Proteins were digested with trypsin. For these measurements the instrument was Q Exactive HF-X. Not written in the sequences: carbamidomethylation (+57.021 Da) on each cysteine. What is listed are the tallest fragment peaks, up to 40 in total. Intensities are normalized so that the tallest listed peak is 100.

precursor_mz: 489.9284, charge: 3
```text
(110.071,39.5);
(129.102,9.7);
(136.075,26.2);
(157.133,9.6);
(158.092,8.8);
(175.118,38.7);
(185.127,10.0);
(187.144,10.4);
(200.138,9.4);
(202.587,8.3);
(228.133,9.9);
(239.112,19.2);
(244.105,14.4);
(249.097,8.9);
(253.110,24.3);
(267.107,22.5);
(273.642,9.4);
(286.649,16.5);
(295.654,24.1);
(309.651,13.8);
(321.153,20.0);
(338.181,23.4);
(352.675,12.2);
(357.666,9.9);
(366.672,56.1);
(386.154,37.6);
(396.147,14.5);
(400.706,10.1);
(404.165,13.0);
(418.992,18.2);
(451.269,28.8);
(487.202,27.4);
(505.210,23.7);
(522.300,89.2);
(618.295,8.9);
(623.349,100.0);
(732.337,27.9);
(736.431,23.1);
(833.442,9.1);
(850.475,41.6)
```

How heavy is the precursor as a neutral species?
1466.763 Da, obtained as 3 × (m/z − 1.00728).

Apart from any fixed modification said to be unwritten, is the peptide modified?
No, none to report.

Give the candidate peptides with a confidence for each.
1. HEHTLNLTALYR, 0.99

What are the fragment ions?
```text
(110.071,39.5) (imm. H);
(129.102,9.7) (?);
(136.075,26.2) (imm. Y);
(157.133,9.6) (int AL-CO);
(158.092,8.8) (y1-NH3);
(175.118,38.7) (y1);
(185.127,10.0) (int AL);
(187.144,10.4) (?);
(200.138,9.4) (int LN-CO);
(202.587,8.3) (b3++);
(228.133,9.9) (int LN);
(239.112,19.2) (a2);
(244.105,14.4) (b4-H2O++);
(249.097,8.9) (b2-H2O);
(253.110,24.3) (b4++);
(267.107,22.5) (b2);
(273.642,9.4) (?);
(286.649,16.5) (?);
(295.654,24.1) (?);
(309.651,13.8) (b5++);
(321.153,20.0) (y2-NH3);
(338.181,23.4) (y2);
(352.675,12.2) (?);
(357.666,9.9) (b6-H2O++);
(366.672,56.1) (b6++);
(386.154,37.6) (b3-H2O);
(396.147,14.5) (?);
(400.706,10.1) (?);
(404.165,13.0) (b3);
(418.992,18.2) (?);
(451.269,28.8) (?);
(487.202,27.4) (b4-H2O);
(505.210,23.7) (b4);
(522.300,89.2) (y4);
(618.295,8.9) (b5);
(623.349,100.0) (y5);
(732.337,27.9) (b6);
(736.431,23.1) (y6);
(833.442,9.1) (y7-NH3);
(850.475,41.6) (y7)
```

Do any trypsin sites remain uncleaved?
Missed sites: 0.

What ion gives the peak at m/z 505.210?
The ion observed at m/z 505.210 is b4. It represents the first 4 residues (HEHT), charge 1+.